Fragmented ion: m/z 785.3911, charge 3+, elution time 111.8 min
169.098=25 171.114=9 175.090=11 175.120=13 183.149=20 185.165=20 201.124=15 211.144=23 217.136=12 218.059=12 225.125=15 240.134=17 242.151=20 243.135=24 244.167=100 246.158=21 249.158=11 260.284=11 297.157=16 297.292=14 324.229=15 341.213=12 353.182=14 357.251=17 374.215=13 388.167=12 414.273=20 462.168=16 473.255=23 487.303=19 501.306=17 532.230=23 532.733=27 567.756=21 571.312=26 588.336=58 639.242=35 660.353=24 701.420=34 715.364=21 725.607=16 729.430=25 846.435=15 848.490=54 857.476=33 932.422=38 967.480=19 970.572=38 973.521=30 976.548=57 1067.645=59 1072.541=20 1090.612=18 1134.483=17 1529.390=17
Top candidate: VAM(+15.99)QDATAQMAMLQFISSGLPK - more likely than not; alternatively VAMQDATAQM(+15.99)AMLQFISSGLPK - less likely
Same sequence; the site is what is uncertain.
Protein match: Aconitate hydratase, mitochondrial (Aco2, Q99KI0)
Location: 96-117
Protein's organism: Mus musculus
Observed mass: 2353.151 Da
Marked peaks, assuming the first:
171.114,b2
242.151,y5-H2O++
244.167,y2
357.251,y3
414.273,y4
462.168,int AM(+15.99)QD
501.306,y5
571.312,y6-NH3
588.336,y6
701.420,y7
848.490,y8
932.422,b9
976.548,y9
1134.483,b11

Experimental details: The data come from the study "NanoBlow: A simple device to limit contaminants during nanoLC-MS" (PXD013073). The sample was obtained from Mus musculus. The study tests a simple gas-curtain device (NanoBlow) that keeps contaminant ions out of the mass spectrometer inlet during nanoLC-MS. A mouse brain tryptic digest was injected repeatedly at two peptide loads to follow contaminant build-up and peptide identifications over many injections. Experimental condition: material: brain tryptic digest; dose: 100 ng peptide injected. Enzymatic digestion was performed using trypsin. MS/MS on Q Exactive, fragmentation by HCD.